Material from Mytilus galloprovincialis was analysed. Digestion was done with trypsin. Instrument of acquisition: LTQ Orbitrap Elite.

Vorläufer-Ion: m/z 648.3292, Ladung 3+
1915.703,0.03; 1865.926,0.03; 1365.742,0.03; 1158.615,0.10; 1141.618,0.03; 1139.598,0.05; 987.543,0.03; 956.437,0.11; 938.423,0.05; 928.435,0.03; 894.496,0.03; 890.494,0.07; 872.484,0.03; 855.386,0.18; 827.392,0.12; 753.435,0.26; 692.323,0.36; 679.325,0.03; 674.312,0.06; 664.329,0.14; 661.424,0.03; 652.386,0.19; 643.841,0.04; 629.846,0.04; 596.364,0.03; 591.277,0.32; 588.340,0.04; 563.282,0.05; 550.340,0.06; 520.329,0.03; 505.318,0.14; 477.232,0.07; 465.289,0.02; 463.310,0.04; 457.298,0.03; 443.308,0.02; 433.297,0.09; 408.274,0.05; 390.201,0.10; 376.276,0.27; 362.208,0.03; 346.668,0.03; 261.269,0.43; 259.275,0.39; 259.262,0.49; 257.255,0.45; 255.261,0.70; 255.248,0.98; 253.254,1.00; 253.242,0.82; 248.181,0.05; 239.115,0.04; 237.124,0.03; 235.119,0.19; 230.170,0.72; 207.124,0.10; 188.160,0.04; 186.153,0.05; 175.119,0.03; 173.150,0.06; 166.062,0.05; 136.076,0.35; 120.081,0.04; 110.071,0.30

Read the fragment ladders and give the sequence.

From precursor m/z 648.3292 and charge 3+, the neutral mass comes to 1941.966 Da.

y ions read from the C-terminal end; the starting point is water plus a proton (19.018):
y1 376.276: +357.258 = K(+229.16)
y2 505.318: +129.042 = E
y3 652.386: +147.068 = F
y4 753.435: +101.049 = T
y5 890.494: +137.059 = H
y6 987.543: +97.049 = P
The last y ion falls 955.43 short of MH+, which corresponds to a gap of unknown composition

b series | from N-terminus | start H+ (1.007):
b1 390.201: +389.194 = C(+57.02) with the terminal +229.16
b2 477.232: +87.031 = S
b3 591.277: +114.045 = N
b4 692.323: +101.046 = T
b5 855.386: +163.063 = Y
b6 956.437: +101.051 = T

The assignment is [TMT6plex]-C[Carbamidomethyl]SNTYTPHTFEK[TMT6plex], and calculation gives its mass as 1941.966 Da.

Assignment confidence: 99%
Peak assignments:
| m/z | ion |
|---|---|
| 110.071 | Imm-H |
| 120.081 | Imm-F |
| 136.076 | Imm-Y |
| 230.170 | cleaved tag |
| 362.208 | a1 |
| 376.276 | y1 |
| 390.201 | b1 |
| 477.232 | b2 |
| 505.318 | y2 |
| 563.282 | a3 |
| 591.277 | b3 |
| 652.386 | y3 |
| 664.329 | a4 |
| 674.312 | b4-H2O |
| 692.323 | b4 |
| 753.435 | y4 |
| 827.392 | a5 |
| 855.386 | b5 |
| 872.484 | y5-H2O |
| 890.494 | y5 |
| 928.435 | a6 |
| 938.423 | b6-H2O |
| 956.437 | b6 |
| 987.543 | y6 |